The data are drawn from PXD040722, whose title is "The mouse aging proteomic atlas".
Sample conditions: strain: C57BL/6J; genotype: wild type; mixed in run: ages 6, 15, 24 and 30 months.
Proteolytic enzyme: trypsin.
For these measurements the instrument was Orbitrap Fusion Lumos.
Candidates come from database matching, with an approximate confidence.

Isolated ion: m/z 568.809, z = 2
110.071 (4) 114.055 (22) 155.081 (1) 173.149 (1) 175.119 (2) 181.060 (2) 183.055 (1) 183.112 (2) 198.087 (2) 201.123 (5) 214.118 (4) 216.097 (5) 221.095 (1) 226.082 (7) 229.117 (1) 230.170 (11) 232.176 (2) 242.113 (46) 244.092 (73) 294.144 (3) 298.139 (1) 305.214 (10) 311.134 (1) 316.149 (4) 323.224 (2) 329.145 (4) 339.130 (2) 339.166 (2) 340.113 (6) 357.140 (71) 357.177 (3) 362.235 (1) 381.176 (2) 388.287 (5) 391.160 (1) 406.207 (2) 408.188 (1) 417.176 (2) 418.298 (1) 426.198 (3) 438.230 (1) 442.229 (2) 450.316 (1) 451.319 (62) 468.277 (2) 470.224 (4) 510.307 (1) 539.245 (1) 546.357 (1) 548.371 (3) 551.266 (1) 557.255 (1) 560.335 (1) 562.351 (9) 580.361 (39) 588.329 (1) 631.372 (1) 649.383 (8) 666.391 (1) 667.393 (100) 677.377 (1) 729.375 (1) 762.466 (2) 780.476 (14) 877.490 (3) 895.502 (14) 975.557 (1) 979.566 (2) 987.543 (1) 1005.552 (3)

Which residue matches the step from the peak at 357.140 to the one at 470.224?
The observed gap, 113.084, agrees with the residue mass of leucine or isoleucine (L/I), 113.084.

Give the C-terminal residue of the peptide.
K, lysine.

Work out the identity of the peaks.
b1+ 114.06
int LS-H2O 183.11
int LS 201.12
a2+ 214.12
int QD-CO 216.10
int DL 229.12
b2+ 242.11
int QD 244.09
int DLS-H2O 298.14
tag ion 305.21
int DLS 316.15
a3+ 329.15
b3-H2O+ 339.13
b3-NH3+ 340.11
b3+ 357.14
int QDL 357.18
a4+ 442.23
y1+ 451.32
b4+ 470.22
b5-H2O+ 539.25
b5+ 557.26
y2-H2O+ 562.35
y2+ 580.36
y3-H2O+ 649.38
y3+ 667.39
y4-H2O+ 762.47
y4+ 780.48
y5-H2O+ 877.49
y5+ 895.50
y6-H2O+ 1005.55

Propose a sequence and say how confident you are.
  (+42.01)-AQDLSEK(+304.21) (99%)

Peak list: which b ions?
b1, b2, b3, b4 and b5.

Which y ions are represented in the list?
y1, y2, y3, y4 and y5.